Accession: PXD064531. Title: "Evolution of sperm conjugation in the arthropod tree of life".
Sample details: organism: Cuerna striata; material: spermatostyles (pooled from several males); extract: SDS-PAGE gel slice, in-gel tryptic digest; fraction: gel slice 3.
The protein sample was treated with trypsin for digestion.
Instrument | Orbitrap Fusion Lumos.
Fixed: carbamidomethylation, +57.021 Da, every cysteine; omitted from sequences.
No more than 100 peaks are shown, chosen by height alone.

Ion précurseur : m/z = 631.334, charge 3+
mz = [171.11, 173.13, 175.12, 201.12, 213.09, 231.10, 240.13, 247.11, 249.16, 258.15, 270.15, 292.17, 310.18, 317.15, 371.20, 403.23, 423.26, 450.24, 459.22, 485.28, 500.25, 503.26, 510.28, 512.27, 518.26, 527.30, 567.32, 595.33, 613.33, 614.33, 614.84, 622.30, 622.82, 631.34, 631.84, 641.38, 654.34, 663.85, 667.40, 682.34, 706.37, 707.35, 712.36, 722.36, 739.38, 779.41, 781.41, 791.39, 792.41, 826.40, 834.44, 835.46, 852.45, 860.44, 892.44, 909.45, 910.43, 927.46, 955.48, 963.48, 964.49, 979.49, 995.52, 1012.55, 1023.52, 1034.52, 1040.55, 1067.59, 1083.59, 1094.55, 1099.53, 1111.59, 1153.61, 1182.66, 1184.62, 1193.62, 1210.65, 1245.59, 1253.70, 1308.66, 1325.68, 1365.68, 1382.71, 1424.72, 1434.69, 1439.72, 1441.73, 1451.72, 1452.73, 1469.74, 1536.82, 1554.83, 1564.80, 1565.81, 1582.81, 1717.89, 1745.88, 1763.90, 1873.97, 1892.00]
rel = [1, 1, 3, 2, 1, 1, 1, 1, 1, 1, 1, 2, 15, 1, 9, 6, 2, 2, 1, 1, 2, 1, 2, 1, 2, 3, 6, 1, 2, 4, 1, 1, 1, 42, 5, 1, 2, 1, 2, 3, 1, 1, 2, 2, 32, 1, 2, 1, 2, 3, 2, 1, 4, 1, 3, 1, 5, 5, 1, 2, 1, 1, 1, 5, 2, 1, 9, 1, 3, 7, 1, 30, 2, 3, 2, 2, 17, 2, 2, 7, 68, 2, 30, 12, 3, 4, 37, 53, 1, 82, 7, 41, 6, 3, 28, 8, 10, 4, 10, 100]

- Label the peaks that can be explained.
  - y_2, 310.18
- y_3, 423.26
- y_5, 567.32
- y_6, 682.34
- y_7, 781.41
- y_8, 852.45
- y_11, 1153.61
- y_13, 1365.68
- b_3, 371.20
- b_4, 527.30
- b_6, 739.38
- b_8, 927.46
- b_9, 1040.55
- b_10, 1111.59
- b_11, 1210.65
- b_12, 1325.68
- b_13, 1382.71
- b_14, 1469.74
- b_15, 1582.81
- b_16, 1745.88
- y_2-H2O, 292.17
- y_8-H2O, 834.44
- y_16-H2O, 1717.89
- b_4-NH3, 510.28
- b_6-NH3, 722.36
- b_8-H2O, 909.45
- b_8-NH3, 910.43
- b_9-NH3, 1023.52
- b_9-NH3++, 512.27
- b_10-NH3, 1094.55
- b_11-NH3, 1193.62
- b_12-NH3, 1308.66
- b_12-H2O++, 654.34
- b_14-H2O, 1451.72
- b_15-H2O, 1564.80
- a_9, 1012.55
- a_10, 1083.59
- a_11, 1182.66
- a_14, 1441.73
- a_15, 1554.83
- int(AV), 171.11
- int(SL-CO), 173.13
- int(SL), 201.12
- int(PD), 213.09
- int(GSL-H2O), 240.13
- int(GSL), 258.15
- b_14-H2O M+1, 1452.73
- b_15-H2O M+1, 1565.81

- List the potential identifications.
  RVDRPDSTIAVDGSLYK
P(correct): 0.99

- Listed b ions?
  b3, b4, b6, b8, b9, b10, b11, b12, b13, b14, b15 and b16.

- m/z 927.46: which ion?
  The m/z 927.46 peak is b_8, meaning the first 8 residues (RVDRPDST), charge 1+.

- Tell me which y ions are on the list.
  y2, y3, y5, y6, y7, y8, y11 and y13.

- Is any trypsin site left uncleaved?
  Cleavage did not occur after R1; the total is 1.